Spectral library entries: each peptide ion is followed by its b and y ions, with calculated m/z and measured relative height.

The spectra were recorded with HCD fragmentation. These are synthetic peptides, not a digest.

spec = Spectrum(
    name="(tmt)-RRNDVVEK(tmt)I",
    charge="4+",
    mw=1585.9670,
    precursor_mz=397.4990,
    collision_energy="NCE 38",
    data=[(132.10, 50, "y1"), (219.48, 20, "b3³⁺"), (257.82, 999, "b4³⁺"), (271.69, 50, "b2²⁺"), (290.84, 70, "b5³⁺"), (323.86, 30, "b6³⁺"), (328.71, 10, "b3²⁺"), (366.88, 50, "b7³⁺"), (386.22, 400, "b4²⁺"), (435.76, 90, "b5²⁺"), (485.29, 50, "b6²⁺"), (485.96, 10, "b8³⁺"), (489.36, 150, "y2"), (549.81, 80, "b7²⁺"), (618.40, 70, "y3"), (717.47, 10, "y4"), (816.54, 20, "y5")]
)

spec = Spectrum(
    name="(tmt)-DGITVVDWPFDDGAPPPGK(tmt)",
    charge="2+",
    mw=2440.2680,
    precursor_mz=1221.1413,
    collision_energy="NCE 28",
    data=[(345.20, 100, "b1"), (376.28, 40, "y1"), (515.30, 90, "b3"), (530.35, 70, "y3"), (616.35, 40, "b4"), (627.40, 130, "y4"), (715.42, 140, "b5"), (724.46, 999, "y5"), (795.49, 40, "y6"), (814.49, 160, "b6"), (852.51, 270, "y7"), (929.51, 609, "b7"), (967.54, 100, "y8"), (1082.57, 30, "y9"), (1115.59, 230, "b8"), (1326.69, 240, "y11"), (1474.74, 80, "b11"), (1512.77, 180, "y12"), (1589.77, 80, "b12"), (1627.80, 40, "y13"), (1717.83, 170, "b14")]
)

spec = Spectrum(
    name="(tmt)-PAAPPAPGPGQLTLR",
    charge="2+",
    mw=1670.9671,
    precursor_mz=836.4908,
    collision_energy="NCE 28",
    data=[(175.12, 130, "y1"), (288.20, 20, "y2"), (327.22, 10, "b1"), (398.26, 470, "b2"), (469.30, 859, "b3"), (469.77, 50, "y9²⁺"), (553.82, 10, "y11²⁺"), (566.35, 40, "b4"), (602.35, 200, "y12²⁺"), (630.39, 10, "y5"), (687.41, 10, "y6"), (734.44, 150, "b6"), (784.47, 40, "y7"), (841.49, 30, "y8"), (888.51, 30, "b8"), (938.54, 170, "y9"), (1009.58, 50, "y10"), (1106.63, 170, "y11"), (1203.68, 999, "y12"), (1274.72, 140, "y13"), (1345.76, 40, "y14")]
)

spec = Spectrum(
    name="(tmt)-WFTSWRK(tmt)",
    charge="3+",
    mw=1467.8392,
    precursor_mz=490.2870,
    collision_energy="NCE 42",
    data=[(266.69, 30, "y2²⁺"), (359.73, 80, "y3²⁺"), (376.28, 999, "y1"), (403.25, 50, "y4²⁺"), (416.25, 669, "b1"), (453.77, 60, "y5²⁺"), (527.31, 210, "y6²⁺"), (532.38, 30, "y2"), (547.29, 80, "b6²⁺"), (563.32, 490, "b2"), (664.37, 270, "b3"), (718.46, 10, "y3"), (751.40, 220, "b4"), (805.49, 20, "y4"), (906.54, 30, "y5"), (937.48, 40, "b5"), (1053.60, 60, "y6")]
)

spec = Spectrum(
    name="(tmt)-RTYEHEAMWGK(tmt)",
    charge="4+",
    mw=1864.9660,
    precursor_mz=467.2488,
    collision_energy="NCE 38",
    data=[(244.16, 20, "b2²⁺"), (306.17, 80, "b5³⁺"), (349.18, 130, "b6³⁺"), (372.86, 90, "b7³⁺"), (376.28, 460, "y1"), (390.22, 180, "b4²⁺"), (433.30, 999, "y2"), (458.75, 669, "b5²⁺"), (523.27, 699, "b6²⁺"), (558.79, 639, "b7²⁺"), (619.38, 330, "y3"), (624.31, 40, "b8²⁺"), (750.42, 30, "y4"), (779.42, 70, "b4")]
)

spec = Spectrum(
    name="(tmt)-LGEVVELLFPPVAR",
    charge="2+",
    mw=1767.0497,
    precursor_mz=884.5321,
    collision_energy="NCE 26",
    data=[(175.12, 290, "y1"), (246.16, 80, "y2"), (343.25, 430, "b1"), (400.28, 100, "b2"), (442.28, 50, "y4"), (529.32, 500, "b3"), (539.33, 999, "y5"), (628.39, 380, "b4"), (686.40, 400, "y6"), (727.46, 350, "b5"), (799.48, 240, "y7"), (856.50, 549, "b6"), (912.57, 350, "y8"), (969.58, 340, "b7"), (1041.61, 250, "y9"), (1082.67, 529, "b8"), (1140.68, 260, "y10"), (1229.73, 839, "b9"), (1239.75, 240, "y11"), (1368.79, 70, "y12"), (1425.81, 270, "y13"), (1522.91, 40, "b12"), (1593.95, 70, "b13")]
)

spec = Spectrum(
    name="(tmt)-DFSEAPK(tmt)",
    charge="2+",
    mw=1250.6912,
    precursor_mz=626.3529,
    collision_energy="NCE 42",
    data=[(345.20, 649, "b1"), (376.28, 250, "y1"), (473.33, 999, "y2"), (492.27, 170, "b2"), (544.37, 230, "y3"), (579.30, 200, "b3"), (673.41, 50, "y4"), (708.34, 529, "b4"), (760.44, 80, "y5"), (779.38, 320, "b5"), (907.51, 70, "y6")]
)

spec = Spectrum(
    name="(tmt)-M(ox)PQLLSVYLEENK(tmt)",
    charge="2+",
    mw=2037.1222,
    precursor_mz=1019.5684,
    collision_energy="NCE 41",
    data=[(376.28, 999, "y1"), (377.21, 859, "b1"), (490.32, 939, "y2"), (602.32, 170, "b3"), (619.36, 669, "y3"), (715.40, 100, "b4"), (748.40, 490, "y4"), (828.49, 40, "b5"), (861.49, 370, "y5"), (915.52, 30, "b6"), (1024.55, 450, "y6"), (1123.62, 110, "y7"), (1210.65, 230, "y8"), (1323.74, 100, "y9"), (1436.82, 50, "y10")]
)

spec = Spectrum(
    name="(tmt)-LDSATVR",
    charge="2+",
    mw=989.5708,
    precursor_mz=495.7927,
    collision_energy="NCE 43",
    data=[(175.12, 999, "y1"), (274.19, 60, "y2"), (343.25, 110, "b1"), (375.24, 40, "y3"), (446.27, 50, "y4"), (458.28, 290, "b2"), (533.30, 460, "y5"), (545.31, 240, "b3"), (616.35, 340, "b4"), (648.33, 90, "y6"), (717.40, 220, "b5")]
)

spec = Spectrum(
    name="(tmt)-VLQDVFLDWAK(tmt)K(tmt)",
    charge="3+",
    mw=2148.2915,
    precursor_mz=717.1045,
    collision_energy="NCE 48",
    data=[(329.24, 999, "b1"), (367.27, 50, "y2²⁺"), (376.28, 460, "y1"), (402.79, 60, "y3²⁺"), (442.32, 420, "b2"), (495.83, 310, "y4²⁺"), (553.34, 30, "y5²⁺"), (570.38, 180, "b3"), (609.88, 10, "y6²⁺"), (683.42, 20, "y7²⁺"), (685.41, 889, "b4"), (733.53, 110, "y2"), (784.48, 210, "b5"), (790.47, 10, "y9²⁺"), (804.57, 90, "y3"), (931.55, 90, "b6"), (990.65, 80, "y4"), (1044.63, 30, "b7"), (1105.68, 40, "y5"), (1159.66, 90, "b8"), (1218.76, 20, "y6"), (1345.74, 10, "b9"), (1365.83, 20, "y7")]
)